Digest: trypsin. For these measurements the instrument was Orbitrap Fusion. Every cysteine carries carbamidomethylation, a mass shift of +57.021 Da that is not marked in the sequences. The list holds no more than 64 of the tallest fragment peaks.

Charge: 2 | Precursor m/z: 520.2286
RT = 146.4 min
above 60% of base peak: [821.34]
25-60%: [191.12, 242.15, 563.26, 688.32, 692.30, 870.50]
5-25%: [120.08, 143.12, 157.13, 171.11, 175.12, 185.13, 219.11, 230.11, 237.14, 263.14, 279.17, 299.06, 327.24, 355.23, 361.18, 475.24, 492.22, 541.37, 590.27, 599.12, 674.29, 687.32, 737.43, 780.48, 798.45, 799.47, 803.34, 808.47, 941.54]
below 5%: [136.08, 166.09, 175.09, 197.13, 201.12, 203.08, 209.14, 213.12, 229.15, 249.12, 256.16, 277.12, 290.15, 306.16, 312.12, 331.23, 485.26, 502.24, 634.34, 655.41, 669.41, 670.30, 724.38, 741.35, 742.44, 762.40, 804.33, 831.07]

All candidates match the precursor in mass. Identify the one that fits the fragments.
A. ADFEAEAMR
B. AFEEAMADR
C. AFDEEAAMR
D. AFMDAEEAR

B, sequence AFEEAMADR.

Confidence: confident
Ions assigned: {"Imm-F": 120.08, "int. AM-CO": 175.09, "y1+": 175.12, "a2+": 191.12, "int. AM": 203.08, "b2+": 219.11, "int. FE-CO": 249.12, "int. FE": 277.12, "y2+": 290.15, "y3+": 361.18, "y4+": 492.22, "y5+": 563.26, "y6-H2O+": 674.29, "y6+": 692.30, "y7-H2O+": 803.34, "y7+": 821.34}